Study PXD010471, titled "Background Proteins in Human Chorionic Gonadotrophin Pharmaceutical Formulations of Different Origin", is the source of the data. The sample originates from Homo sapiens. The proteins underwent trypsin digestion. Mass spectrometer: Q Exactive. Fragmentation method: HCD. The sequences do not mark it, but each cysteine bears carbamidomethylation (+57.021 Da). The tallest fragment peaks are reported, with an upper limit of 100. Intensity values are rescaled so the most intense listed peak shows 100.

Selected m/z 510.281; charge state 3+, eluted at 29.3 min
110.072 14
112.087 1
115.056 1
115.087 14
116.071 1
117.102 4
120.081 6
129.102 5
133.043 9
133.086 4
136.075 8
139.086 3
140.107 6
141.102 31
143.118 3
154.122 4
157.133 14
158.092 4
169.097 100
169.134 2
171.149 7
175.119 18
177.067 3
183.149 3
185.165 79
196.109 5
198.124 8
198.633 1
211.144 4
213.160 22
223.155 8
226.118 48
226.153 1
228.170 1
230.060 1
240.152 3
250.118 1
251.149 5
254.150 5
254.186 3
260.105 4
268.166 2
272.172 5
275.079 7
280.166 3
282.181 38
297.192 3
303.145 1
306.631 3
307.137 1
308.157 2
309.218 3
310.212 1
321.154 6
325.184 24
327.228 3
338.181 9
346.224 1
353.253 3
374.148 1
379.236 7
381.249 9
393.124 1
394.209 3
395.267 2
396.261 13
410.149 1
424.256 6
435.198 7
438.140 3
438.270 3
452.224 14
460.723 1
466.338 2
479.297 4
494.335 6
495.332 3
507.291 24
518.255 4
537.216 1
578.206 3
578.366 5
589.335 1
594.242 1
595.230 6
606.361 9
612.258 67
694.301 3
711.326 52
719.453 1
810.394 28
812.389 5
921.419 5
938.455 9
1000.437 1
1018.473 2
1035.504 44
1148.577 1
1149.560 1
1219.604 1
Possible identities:
1. VLPALPQVVCNYR 99%
Elemental formula: C69H113N19O18S
Cleavages seen: 11 of 12
Fragment assignments: 169.097 (internal PA); 185.165 (a2); 612.258 (y4); 711.326 (y5); 226.118 (internal PQ); 1035.504 (y8); 282.181 (internal LPA); 141.102 (internal PA-CO); 810.394 (y6); 325.184 (internal PQV); 507.291 (internal PALPQ); 213.160 (b2); 175.119 (y1); 452.224 (y3); 133.043 (immonium C(cam)); 338.181 (y2); 606.361 (internal PALPQV); 381.249 (b4); 938.455 (y7); 136.075 (immonium Y); 198.124 (internal PQ-CO); 435.198 (y3-NH3); 275.079 (internal CN); 379.236 (internal PALP); 321.154 (y2-NH3); 595.230 (y4-NH3); 494.335 (b5); 424.256 (internal PQVV); 921.419 (y7-NH3); 260.105 (internal VC); 518.255 (y8++); 158.092 (y1-NH3); 211.144 (internal LP); 183.149 (internal LP-CO); 438.270 (internal LPQV); 694.301 (y5-NH3); 353.253 (a4); 438.140 (internal CNY); 306.631 (y4++); 466.338 (a5); 395.267 (internal LPAL); 1018.473 (y8-NH3); 594.242 (y4-H2O); 112.087 (immonium R-NH3); 310.212 (b3); 374.148 (internal VCN); 1148.577 (y9); 719.453 (b7); 537.216 (internal VCNY)